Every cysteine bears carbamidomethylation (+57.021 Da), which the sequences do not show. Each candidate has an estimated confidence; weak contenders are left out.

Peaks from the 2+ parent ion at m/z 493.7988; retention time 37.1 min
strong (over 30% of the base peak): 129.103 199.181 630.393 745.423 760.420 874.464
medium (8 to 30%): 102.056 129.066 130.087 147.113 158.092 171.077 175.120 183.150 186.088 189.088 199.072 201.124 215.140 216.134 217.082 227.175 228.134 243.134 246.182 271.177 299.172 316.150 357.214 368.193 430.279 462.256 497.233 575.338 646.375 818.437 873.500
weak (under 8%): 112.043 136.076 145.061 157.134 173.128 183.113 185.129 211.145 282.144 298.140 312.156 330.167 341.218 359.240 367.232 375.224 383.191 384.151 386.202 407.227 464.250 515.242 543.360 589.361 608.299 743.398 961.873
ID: IINALSEVK, probability 0.99
Modifications: none | Precursor mass error: +2.3 ppm | Cleavages seen: 8 of 8 | Protein match: Oligopeptide/dipeptide ABC transporter ATP-binding protein (TPE_2510, S5ZQP8) | Order taken from the database: none
Interpreted peaks: 102.06 is E immonium, 129.10 is y1-H2O, 130.09 is y1-NH3, 147.11 is y1, 199.18 is a2, 227.18 is b2, 246.18 is y2, 298.14 is SEV-H2O internal, 299.17 is INA internal, 312.16 is LSE-H2O internal, 316.15 is SEV internal, 330.17 is LSE internal, 341.22 is b3, 357.21 is y3-H2O, 375.22 is y3, 386.20 is NALS internal, 462.26 is y4, 575.34 is y5, 646.38 is y6, 743.40 is y7-NH3, 760.42 is y7, 873.50 is y8
Likely interfering peptide: IEDSIAALR [z=2] - 175.12 is y1, 243.13 is b2, 359.24 is y3, 430.28 is y4, 543.36 is y5, 630.39 is y6, 745.42 is y7, 874.46 is y8

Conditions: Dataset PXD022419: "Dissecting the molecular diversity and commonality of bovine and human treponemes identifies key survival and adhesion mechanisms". The digestion used trypsin. Run on Q Exactive.